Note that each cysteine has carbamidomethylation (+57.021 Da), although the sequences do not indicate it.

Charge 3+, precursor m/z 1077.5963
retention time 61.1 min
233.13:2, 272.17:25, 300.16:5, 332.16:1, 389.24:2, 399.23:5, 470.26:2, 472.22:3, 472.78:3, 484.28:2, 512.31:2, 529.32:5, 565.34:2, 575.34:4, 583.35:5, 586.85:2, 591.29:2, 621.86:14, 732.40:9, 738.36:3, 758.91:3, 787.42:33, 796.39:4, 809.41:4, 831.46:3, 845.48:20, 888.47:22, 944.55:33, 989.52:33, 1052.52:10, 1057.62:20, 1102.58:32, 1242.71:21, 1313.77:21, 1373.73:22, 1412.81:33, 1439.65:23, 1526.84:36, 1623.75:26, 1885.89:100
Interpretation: IHGPIDVLVLNAAVNPYAGTLLTTPDSVIEK [almost certain]
Formula: C147H240N36O45
Theoretical neutral mass: 3229.7598 Da
Share of listed intensity explained: 62%
Neutral mass: 3229.767 Da
Order not shown by the fragments: I1-V7, N11-A12, P16-A18, G19-L21, P25-D26, S27-V28, I29-K31
Peak labels:
233.13:2 = n/a, 272.17:25 = n/a, 300.16:5 = internal TTP, 332.16:1 = n/a, 389.24:2 = y3, 399.23:5 = n/a, 470.26:2 = n/a, 472.22:3 = n/a, 472.78:3 = b9 2+, 484.28:2 = n/a, 512.31:2 = n/a, 529.32:5 = b10 2+, 565.34:2 = n/a, 575.34:4 = y5, 583.35:5 = n/a, 586.85:2 = n/a, 591.29:2 = n/a, 621.86:14 = b12 2+, 732.40:9 = b7, 738.36:3 = n/a, 758.91:3 = n/a, 787.42:33 = y7, 796.39:4 = n/a, 809.41:4 = n/a, 831.46:3 = n/a, 845.48:20 = b8, 888.47:22 = y8, 944.55:33 = b9, 989.52:33 = y9, 1052.52:10 = n/a, 1057.62:20 = b10, 1102.58:32 = y10, 1242.71:21 = b12, 1313.77:21 = b13, 1373.73:22 = y13, 1412.81:33 = b14, 1439.65:23 = n/a, 1526.84:36 = b15, 1623.75:26 = n/a, 1885.89:100 = n/a

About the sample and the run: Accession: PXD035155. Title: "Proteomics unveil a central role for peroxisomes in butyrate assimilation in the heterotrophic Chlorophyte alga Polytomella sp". In terms of species, the sample is from Polytomella sp. SAG 198.80. The study asks which metabolic pathways let the non-photosynthetic green alga Polytomella sp. assimilate butyrate, a volatile fatty acid found in dark fermentation effluents. Cells were grown on acetate or butyrate at 1 gC/L, sampled in exponential phase and compared by label-free quantitative proteomics, with three biological replicates per carbon source. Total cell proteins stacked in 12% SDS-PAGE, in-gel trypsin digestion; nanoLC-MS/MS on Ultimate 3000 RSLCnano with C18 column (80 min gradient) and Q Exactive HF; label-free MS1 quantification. Sample conditions: strain: SAG 198.80; material: cells; medium: HBP medium with butyrate (1 gC/L); time: exponential growth phase. Peptides were generated by digestion with trypsin. The instrument used was Q Exactive HF.